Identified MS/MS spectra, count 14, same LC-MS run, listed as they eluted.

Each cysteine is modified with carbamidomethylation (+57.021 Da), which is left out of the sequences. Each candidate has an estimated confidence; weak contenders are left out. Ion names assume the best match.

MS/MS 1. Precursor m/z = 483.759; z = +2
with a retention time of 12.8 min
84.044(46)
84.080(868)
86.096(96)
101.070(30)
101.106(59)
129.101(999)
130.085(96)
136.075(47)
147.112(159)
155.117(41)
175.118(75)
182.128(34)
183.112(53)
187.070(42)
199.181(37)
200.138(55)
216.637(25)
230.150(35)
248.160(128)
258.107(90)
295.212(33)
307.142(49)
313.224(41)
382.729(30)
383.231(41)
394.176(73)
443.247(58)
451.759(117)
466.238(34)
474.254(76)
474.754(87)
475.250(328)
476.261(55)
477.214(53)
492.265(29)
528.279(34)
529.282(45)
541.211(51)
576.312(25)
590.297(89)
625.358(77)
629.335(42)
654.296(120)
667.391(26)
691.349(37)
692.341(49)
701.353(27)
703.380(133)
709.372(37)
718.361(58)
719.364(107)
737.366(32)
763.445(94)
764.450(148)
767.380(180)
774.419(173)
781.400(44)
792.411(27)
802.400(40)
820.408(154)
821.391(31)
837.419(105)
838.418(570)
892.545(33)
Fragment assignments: y1 +K (147.112), y2 +C (307.142), y3 +S (394.176), y4 +M(ox) (541.211), y5 +L (654.296), y6 +I (767.380), y7 +A (838.418), b2 +KA (200.138), b3 +I (313.224), b7 (820.408), y1-H2O (129.101), y1-NH3 (130.085), y4-CH4SO (477.214), y5-CH4SO (590.297), y6-CH4SO (703.380), y7-CH4SO (774.419), y7-NH3 (821.391), b2-H2O (182.128), b2-NH3 (183.112), b3-H2O (295.212), b7-H2O (802.400), a1 (101.106), a7 (792.411), precursor-CH4SO^2 (451.759), precursor-H2O^2 (474.754), precursor-NH3^2 (475.250), Imm-K-NH3 (84.080), Imm-L/I (86.096)
Peptide: KAILM(ox)SCK
Match confidence: near certain
Calculated monoisotopic mass: 965.5038 Da
Bonds covered: 7 of 7

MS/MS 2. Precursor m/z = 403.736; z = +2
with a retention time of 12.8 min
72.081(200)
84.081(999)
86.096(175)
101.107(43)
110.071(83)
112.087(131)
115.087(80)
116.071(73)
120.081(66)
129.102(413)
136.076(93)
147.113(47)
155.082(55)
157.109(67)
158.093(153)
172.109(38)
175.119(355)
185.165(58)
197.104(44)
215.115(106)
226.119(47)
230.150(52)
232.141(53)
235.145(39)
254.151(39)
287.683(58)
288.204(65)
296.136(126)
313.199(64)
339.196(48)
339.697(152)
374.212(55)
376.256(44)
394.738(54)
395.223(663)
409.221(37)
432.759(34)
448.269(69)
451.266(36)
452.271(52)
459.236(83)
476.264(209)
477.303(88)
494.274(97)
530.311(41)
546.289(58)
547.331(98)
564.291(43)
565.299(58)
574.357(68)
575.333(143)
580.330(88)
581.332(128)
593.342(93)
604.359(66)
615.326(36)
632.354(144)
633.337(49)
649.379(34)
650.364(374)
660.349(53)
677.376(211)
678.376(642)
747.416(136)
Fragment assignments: y1 +R (175.119), y2 +G (232.141), y4 +YV (494.274), y5 +V (593.342), y6 +G (650.364), b3 +RGV (313.199), b4 +Y (476.264), b5 +V (575.333), b6 +G (632.354), y1-H2O (157.109), y1-NH3 (158.093), y2-NH3 (215.115), y6-NH3 (633.337), b2-NH3 (197.104), b4-NH3 (459.236), b6-NH3 (615.326), a4 (448.269), a6 (604.359), precursor-NH3^2 (395.223), Imm-V (72.081), Imm-R-NH3 (112.087), Imm-Y (136.076)
Peptide: RGVYVGR
Match confidence: near certain
Calculated monoisotopic mass: 805.4559 Da
Bonds covered: 6 of 6
Probable co-eluting peptide: GTHIVGAPTTKK/3 at m/z 403.90, with y1 (147.113), b3 (296.136), y3 (376.256), b4 (409.221), y4 (477.303), y5 (574.357)

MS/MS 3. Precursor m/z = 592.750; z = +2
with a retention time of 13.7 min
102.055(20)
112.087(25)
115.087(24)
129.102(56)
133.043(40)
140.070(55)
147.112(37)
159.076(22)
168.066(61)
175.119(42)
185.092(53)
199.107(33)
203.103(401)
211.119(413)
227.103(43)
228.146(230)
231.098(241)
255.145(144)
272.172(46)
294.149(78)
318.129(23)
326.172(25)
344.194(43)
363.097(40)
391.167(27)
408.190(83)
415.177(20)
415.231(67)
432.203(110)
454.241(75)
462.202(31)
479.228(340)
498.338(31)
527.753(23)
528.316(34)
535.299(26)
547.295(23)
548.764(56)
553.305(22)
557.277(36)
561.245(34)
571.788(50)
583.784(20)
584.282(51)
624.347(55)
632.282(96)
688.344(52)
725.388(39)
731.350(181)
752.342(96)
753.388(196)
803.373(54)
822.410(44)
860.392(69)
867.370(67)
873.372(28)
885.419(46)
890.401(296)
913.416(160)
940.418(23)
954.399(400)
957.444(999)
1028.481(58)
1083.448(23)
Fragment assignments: y1 +K (147.112), y2 +M(ox) (294.149), y3 +N (408.190), y4 +A (479.228), y6 +CL (752.342), y7 +D (867.370), y8 +S (954.399), y9 +E (1083.448), b2 +TE (231.098), b3 +S (318.129), y1-H2O (129.102), y3-CH4SO (344.194), y3-NH3 (391.167), y4-CH4SO (415.231), y4-NH3 (462.202), y5-CH4SO (528.316), y6-CH4SO (688.344), y7-CH4SO (803.373), y8-CH4SO (890.401), a2 (203.103), int SDC (363.097), Imm-E (102.055), Imm-C(cam) (133.043)
Peptide: TESDCLANM(ox)K
Match confidence: near certain
Calculated monoisotopic mass: 1183.4849 Da
Bonds covered: 8 of 9
Probable co-eluting peptide: ARPEVAECPR/2 at m/z 592.80, with y1 (175.119), b2 (228.146), y2 (272.172), y3 (432.203), b4 (454.241), b5 (553.305), y4 (561.245), b6 (624.347), y5 (632.282), y6 (731.350), b7 (753.388), y7 (860.392), b8 (913.416), y8 (957.444)

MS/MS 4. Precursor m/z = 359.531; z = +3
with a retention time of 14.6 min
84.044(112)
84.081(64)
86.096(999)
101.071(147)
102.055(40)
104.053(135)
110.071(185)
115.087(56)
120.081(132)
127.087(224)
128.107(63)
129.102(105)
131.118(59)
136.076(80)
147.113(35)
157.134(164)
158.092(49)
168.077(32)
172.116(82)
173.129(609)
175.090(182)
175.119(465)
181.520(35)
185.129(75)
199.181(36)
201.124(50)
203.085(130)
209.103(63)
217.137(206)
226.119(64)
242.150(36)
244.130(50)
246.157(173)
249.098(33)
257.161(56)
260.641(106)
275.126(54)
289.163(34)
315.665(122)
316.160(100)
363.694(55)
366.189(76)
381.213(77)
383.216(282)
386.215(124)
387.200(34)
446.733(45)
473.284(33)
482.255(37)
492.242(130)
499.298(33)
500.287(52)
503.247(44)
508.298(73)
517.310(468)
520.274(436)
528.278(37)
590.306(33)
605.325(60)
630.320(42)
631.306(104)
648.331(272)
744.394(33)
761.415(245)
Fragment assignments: y1 +R (175.119), y2 +A (246.157), y3 +H (383.216), y4 +H (520.274), y4^2 (260.641), y5 +Q (648.331), y6 +L (761.415), y6^2 (381.213), y7^2 +M (446.733), y8^2 +A (482.255), b2 +LA (185.129), y1-NH3 (158.092), y3-NH3 (366.189), y4-NH3 (503.247), y5-NH3 (631.306), y5-NH3^2 (316.160), y6-NH3 (744.394), a2 (157.134), int AM-CO (175.090), int AM (203.085), int HA (209.103), int LQ (242.150), int HH (275.126), Imm-Q-NH3 (84.044), Imm-L/I (86.096), Imm-Q (101.071), Imm-M (104.053), Imm-H (110.071)
Peptide: LAMLQHHAR
Match confidence: near certain
Calculated monoisotopic mass: 1075.5709 Da
Bonds covered: 8 of 8

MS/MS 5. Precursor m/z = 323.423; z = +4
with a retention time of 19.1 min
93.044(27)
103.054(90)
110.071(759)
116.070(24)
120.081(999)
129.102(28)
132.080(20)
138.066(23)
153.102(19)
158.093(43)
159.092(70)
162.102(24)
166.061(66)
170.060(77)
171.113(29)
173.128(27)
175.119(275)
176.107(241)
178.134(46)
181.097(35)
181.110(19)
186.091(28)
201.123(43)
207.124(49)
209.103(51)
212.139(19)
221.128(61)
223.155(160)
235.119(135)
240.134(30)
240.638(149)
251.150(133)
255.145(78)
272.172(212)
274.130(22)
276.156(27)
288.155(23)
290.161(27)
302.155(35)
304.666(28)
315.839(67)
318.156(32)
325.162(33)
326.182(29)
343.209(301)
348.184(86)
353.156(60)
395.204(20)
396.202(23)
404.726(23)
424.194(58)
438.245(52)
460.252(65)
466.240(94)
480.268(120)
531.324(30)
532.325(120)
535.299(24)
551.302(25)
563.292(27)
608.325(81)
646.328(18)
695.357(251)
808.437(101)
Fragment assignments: y1 +R (175.119), y2 +P (272.172), y3 +A (343.209), y4 +H (480.268), y4^2 (240.638), y5 +A (551.302), y5^2 (276.156), y6 +G (608.325), y6^2 (304.666), y7 +S (695.357), y7^2 (348.184), y8 +L (808.437), y8^2 (404.726), y9^3 +H (315.839), y1-NH3 (158.093), y2-NH3 (255.145), y3-NH3 (326.182), a2 (221.128), int LS-CO (173.128), int AH-CO (181.110), int LS (201.123), int PH-CO (207.124), int AH (209.103), int HL-CO (223.155), int PH (235.119), int HL (251.150), int SGAH (353.156), int HLSG (395.204), int PHLSGA (563.292), Imm-H (110.071), Imm-F (120.081)
Peptide: FTPHLSGAHAPR
Match confidence: near certain
Calculated monoisotopic mass: 1289.6629 Da
Bonds covered: 9 of 11

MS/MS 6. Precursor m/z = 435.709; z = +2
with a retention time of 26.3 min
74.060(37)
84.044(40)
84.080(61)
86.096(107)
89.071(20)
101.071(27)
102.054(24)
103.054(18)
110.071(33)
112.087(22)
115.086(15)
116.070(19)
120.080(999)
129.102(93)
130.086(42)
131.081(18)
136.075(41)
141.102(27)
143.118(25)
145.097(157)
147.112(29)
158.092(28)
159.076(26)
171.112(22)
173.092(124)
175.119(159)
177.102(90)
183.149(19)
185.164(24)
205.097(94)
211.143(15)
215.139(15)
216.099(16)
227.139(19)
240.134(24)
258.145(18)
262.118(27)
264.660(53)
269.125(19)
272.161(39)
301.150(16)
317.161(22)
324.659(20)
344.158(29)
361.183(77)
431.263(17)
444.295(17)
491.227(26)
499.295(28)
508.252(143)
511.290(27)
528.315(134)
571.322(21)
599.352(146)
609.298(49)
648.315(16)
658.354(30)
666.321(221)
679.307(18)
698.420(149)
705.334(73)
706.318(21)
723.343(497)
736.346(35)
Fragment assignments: y1 +R (175.119), y3 +GE (361.183), y4 +F (508.252), y5 +T (609.298), y6 +G (666.321), y7 +G (723.343), b2 +FG (205.097), b3 +G (262.118), y1-NH3 (158.092), y3-NH3 (344.158), y4-NH3 (491.227), y6-H2O (648.315), y6-H2O^2 (324.659), y7-H2O (705.334), y7-NH3 (706.318), a2 (177.102), int GT-CO (131.081), int GT (159.076), int GGT (216.099), Imm-T (74.060), Imm-E-H2O (84.044), Imm-E (102.054), Imm-R-NH3 (112.087), Imm-F (120.080)
Peptide: FGGTFGER
Match confidence: near certain
Calculated monoisotopic mass: 869.4032 Da
Bonds covered: 6 of 7

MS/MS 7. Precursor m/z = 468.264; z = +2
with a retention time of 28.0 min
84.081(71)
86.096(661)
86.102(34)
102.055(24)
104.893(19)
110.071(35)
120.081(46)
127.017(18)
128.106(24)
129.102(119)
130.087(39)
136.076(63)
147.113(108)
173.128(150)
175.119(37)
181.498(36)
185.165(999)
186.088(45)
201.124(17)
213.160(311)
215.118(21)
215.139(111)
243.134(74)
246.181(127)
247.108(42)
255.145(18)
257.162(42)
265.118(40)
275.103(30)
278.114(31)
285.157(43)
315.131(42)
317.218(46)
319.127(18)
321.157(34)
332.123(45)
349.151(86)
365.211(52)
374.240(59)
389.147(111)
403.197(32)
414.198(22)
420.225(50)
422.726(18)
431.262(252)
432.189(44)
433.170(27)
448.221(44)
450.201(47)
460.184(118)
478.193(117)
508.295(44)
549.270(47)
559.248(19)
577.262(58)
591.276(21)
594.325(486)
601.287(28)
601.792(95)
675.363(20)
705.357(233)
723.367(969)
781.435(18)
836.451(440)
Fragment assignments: y1 +K (147.113), y2 +V (246.181), y3 +A (317.218), y4 +G (374.240), y5 +G (431.262), y6 +Y (594.325), y7 +E (723.367), y8 +L (836.451), b2 +VL (213.160), y1-H2O (129.102), y1-NH3 (130.087), y7-H2O (705.357), a2 (185.165), int GGA (186.088), int LE-CO (215.139), int LE (243.134), int YGG (278.114), int GGAV (285.157), int YGGA (349.151), Imm-K-NH3 (84.081), Imm-L/I (86.096), Imm-E (102.055), Imm-Y (136.076)
Peptide: VLEYGGAVK
Match confidence: near certain
Calculated monoisotopic mass: 934.5124 Da
Bonds covered: 8 of 8

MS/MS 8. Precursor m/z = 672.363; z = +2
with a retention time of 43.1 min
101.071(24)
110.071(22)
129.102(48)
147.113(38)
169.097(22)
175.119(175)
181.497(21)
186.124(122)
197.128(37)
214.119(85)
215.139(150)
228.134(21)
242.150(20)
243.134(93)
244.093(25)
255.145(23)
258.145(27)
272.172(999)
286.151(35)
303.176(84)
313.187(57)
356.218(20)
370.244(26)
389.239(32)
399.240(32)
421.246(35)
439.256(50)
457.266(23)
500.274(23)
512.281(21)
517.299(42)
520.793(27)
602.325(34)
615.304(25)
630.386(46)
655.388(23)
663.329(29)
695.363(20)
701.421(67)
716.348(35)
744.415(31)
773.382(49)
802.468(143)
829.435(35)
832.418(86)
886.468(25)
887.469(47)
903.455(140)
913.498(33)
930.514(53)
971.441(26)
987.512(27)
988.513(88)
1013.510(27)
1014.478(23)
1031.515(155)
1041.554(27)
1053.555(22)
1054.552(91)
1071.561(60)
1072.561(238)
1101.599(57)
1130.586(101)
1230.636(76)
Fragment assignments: y1 +K (147.113), y3 +LE (389.239), y4 +Q (517.299), y5 +L (630.386), y6 +A (701.421), y7 +T (802.468), y8 +Q (930.514), y11 +GDQ (1230.636), y1-H2O (129.102), y4-NH3 (500.274), y8-NH3 (913.498), y9-NH3 (1041.554), y9-H2O^2 (520.793), a3 (258.145), Imm-Q (101.071)
Peptide: IGDQQTALQLEK
Match confidence: very likely
Calculated monoisotopic mass: 1342.7092 Da
Bonds covered: 8 of 11
Probable co-eluting peptide: ELLTLEEKDPR/2 at m/z 671.87, with y1 (175.119), b2 (243.134), y2 (272.172), b3 (356.218), b4 (457.266), y6 (773.382), y7 (886.468), y8 (987.512), b9 (1071.561)

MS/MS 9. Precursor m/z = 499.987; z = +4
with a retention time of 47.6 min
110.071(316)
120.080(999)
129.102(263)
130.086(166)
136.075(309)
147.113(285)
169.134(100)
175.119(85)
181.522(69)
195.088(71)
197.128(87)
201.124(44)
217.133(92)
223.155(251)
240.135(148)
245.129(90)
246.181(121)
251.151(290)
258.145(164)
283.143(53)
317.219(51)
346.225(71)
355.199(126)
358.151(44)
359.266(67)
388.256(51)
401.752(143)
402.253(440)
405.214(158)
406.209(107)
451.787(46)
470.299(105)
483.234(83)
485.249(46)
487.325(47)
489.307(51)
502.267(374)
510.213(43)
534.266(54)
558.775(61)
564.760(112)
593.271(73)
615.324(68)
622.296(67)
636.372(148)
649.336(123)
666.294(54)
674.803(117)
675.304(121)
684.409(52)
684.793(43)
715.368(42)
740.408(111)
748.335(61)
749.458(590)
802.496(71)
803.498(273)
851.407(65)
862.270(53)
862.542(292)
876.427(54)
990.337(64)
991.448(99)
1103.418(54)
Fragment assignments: y1 +K (147.113), y2 +V (246.181), y3 +L (359.266), y4 +Q (487.325), y7 +NCD (876.427), y8 +D (991.448), y9^2 +H (564.760), y10^2 +G (593.271), y11^2 +Y (674.803), y12^2 +F (748.335), b2 +KE (258.145), b3 +P (355.199), b4 +F (502.267), b5 +F (649.336), y1-H2O (129.102), y1-NH3 (130.086), y4-NH3 (470.299), y11-NH3^2 (666.294), b2-H2O (240.135), b7-H2O (851.407), int GH (195.088), int PF-CO (217.133), int PF (245.129), int YGH (358.151), Imm-H (110.071), Imm-F (120.080), Imm-Y (136.075), y11^2+i (675.304)
Peptide: KEPFFYGHDNCDQLVK
Match confidence: near certain
Calculated monoisotopic mass: 1995.9149 Da
Bonds covered: 12 of 15
Probable co-eluting peptide: HLIFTAGLK/2 at m/z 500.30, with b2 (251.151), y3 (317.219), y4 (388.256), y5 (489.307), y6 (636.372), b7 (740.408), y7 (749.458), y8 (862.542)

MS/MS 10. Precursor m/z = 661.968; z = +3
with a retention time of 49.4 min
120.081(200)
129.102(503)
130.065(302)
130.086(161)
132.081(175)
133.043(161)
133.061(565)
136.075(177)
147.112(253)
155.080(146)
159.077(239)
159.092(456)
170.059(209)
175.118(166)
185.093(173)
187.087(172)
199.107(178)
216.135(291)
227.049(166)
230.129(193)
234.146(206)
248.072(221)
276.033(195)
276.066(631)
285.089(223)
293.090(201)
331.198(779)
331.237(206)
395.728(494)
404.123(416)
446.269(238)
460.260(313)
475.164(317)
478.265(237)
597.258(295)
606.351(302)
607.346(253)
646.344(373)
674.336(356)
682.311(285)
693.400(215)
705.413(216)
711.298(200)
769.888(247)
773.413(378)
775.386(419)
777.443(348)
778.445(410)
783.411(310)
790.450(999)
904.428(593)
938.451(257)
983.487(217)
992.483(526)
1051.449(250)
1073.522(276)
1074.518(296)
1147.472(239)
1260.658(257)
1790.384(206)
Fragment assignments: y1 +K (147.112), y3 +AL (331.237), y4 +D (446.269), y6 +AE (646.344), y7 +E (775.386), y8 +E (904.428), y9 +M(ox) (1051.449), b2 +SK (216.135), b6 (674.336), b7 +V (773.413), y1-H2O (129.102), y1-NH3 (130.086), b2-NH3 (199.107), Imm-C(cam) (133.043)
Peptide: SKEESLVCM(ox)EEAEDALK
Match confidence: near certain
Calculated monoisotopic mass: 1982.8813 Da
Bonds covered: 10 of 16

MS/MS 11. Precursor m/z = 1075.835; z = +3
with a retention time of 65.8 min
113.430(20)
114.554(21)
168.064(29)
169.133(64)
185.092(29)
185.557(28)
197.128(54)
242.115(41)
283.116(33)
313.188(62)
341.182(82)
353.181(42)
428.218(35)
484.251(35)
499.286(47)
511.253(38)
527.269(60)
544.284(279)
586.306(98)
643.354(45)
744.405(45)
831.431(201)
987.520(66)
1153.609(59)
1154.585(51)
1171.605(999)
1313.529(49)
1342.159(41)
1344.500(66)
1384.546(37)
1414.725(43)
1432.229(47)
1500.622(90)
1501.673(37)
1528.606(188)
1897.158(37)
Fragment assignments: y6 (544.284), y7 +V (643.354), y8 +T (744.405), y9 +S (831.431), y11 +GV (987.520), y13 +PS (1171.605), y13^2 (586.306), y16 +SGV (1414.725), y28^2 (1342.159), b13 (1344.500), b15 +AL (1528.606), y13-NH3 (1154.585), a15 (1500.622), int PV-CO (169.133), int PS (185.092), int PV (197.128), int PSG (242.115), int SGVP (341.182)
Peptide: GSAPDDGDNDREDALPVSSGVPSGVSTVPTGGGR
Match confidence: very likely
Calculated monoisotopic mass: 3224.4818 Da
Bonds covered: 10 of 33

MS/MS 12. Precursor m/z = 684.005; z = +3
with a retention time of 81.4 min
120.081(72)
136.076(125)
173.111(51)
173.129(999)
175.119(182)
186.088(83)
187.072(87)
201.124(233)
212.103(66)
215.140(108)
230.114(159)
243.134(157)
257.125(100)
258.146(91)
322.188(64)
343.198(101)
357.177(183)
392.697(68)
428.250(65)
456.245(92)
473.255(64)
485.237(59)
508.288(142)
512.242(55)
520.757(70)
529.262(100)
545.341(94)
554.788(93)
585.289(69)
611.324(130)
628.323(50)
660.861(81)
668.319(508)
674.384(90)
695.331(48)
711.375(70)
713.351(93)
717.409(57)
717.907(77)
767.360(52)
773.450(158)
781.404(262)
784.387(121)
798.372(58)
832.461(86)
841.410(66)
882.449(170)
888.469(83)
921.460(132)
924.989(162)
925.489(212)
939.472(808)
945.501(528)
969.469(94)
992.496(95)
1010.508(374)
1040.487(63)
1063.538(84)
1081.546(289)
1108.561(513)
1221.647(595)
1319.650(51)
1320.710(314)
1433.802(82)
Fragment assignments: y1 +R (175.119), y2 +F (322.188), y4 +SV (508.288), y5 +C (668.319), y6 +L (781.404), y7 +T (882.449), y8 +G (939.472), y9 +A (1010.508), y10 +A (1081.546), b2 +IE (243.134), b3 +N (357.177), b4 +V (456.245), b5 +E (585.289), b6 +Q (713.351), b7 +A (784.387), b8 +G (841.410), b9 +Q (969.469), y8-H2O (921.460), y9-H2O (992.496), y10-H2O (1063.538), y13-H2O (1319.650), b6-H2O (695.331), b7-NH3 (767.360), a2 (215.140), a4 (428.250), int GQ (186.088), int AGT-H2O (212.103), int AGT (230.114), int QAG (257.125), int AGTL (343.198), Imm-F (120.081)
Peptide: IENVEQAGQAAGTLCSVFR
Match confidence: near certain
Calculated monoisotopic mass: 2048.9949 Da
Bonds covered: 16 of 18

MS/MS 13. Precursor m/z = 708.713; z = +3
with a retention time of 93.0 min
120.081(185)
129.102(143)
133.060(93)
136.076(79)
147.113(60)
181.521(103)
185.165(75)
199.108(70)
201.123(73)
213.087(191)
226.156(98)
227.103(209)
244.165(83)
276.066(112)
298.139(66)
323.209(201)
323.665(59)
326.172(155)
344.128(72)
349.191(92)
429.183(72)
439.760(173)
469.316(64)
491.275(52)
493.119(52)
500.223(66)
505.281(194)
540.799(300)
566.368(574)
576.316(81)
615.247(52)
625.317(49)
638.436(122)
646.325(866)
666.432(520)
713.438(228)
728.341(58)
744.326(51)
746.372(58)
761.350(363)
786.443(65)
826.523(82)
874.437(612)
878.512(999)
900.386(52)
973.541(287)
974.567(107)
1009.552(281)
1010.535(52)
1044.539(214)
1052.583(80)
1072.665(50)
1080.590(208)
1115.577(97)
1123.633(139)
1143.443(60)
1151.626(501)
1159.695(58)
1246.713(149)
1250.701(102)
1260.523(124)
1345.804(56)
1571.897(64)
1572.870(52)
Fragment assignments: y1 +K (147.113), y3 +MA (349.191), y6 +PAE (646.325), y6^2 (323.665), y7 +D (761.350), y8 +I (874.437), y10 +AV (1044.539), y11 +A (1115.577), b6 (666.432), b8 +PD (878.512), b8^2 (439.760), b9 +M (1009.552), b9^2 (505.281), b10 +A (1080.590), b10^2 (540.799), b11 +A (1151.626), b11^2 (576.316), b12 +V (1250.701), y1-H2O (129.102), y2-NH3 (201.123), y7-NH3 (744.326), a6 (638.436), a11 (1123.633), int PD (213.087), int PAE (298.139), int IDP (326.172), int PDM (344.128), int PAEM (429.183)
Peptide: RPVLTVPDMAAVIDPAEMAK
Match confidence: near certain
Calculated monoisotopic mass: 2123.1119 Da
Bonds covered: 10 of 19

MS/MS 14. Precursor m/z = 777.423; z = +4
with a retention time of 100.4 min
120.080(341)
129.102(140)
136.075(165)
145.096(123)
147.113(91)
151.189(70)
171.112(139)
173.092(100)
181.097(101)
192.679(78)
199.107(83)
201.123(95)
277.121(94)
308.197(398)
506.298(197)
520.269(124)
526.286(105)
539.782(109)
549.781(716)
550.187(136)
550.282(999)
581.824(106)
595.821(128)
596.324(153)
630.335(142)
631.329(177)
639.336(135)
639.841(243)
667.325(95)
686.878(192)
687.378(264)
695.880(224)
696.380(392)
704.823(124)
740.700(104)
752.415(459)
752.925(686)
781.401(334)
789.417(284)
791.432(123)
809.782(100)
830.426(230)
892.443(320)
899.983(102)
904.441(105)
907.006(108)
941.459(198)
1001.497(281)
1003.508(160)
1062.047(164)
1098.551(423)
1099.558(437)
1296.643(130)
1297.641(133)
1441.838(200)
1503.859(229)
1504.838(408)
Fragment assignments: y1 +K (147.113), y7 (789.417), y8 +D (904.441), y9 +P (1001.497), y10 +P (1098.551), y10^2 (549.781), y12 +PT (1296.643), b11^2 (595.821), b12^2 +S (639.336), b13^2 +L (695.880), b14^2 +L (752.415), y1-H2O (129.102), b12-H2O^2 (630.335), b13-H2O^2 (686.878), int LPP (308.197), int PPLPT (506.298), b11^2+i (596.324), b13-H2O^2+i (687.378), y10+i (1099.558), y12+i (1297.641)
Peptide: KPPM(ox)TAGHLQLSLLPPLPTPPDPATLMEK
Match confidence: very likely
Calculated monoisotopic mass: 3105.6607 Da
Bonds covered: 10 of 28

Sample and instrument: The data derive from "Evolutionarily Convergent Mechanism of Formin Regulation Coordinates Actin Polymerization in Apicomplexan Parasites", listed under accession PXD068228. Sample source (organism): Toxoplasma gondii ME49. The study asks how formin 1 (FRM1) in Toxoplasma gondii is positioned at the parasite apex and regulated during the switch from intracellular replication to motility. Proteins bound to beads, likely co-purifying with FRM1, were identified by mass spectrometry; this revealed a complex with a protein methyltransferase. Conditions of this sample: strain: ME49; extract: in-gel tryptic digest. The proteins underwent trypsin digestion. MS/MS acquired on Orbitrap Eclipse.